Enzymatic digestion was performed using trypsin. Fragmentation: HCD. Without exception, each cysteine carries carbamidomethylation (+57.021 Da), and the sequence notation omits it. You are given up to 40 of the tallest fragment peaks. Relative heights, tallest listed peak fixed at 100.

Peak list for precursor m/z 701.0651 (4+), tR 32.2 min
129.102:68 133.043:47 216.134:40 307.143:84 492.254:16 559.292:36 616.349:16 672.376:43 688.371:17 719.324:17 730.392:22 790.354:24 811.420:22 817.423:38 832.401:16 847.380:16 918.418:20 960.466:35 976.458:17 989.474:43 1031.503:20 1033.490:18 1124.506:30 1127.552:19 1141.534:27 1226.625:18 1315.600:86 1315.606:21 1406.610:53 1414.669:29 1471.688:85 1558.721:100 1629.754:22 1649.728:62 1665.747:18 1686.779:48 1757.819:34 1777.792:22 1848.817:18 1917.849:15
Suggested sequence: unidentified
Observed mass: 2800.231 Da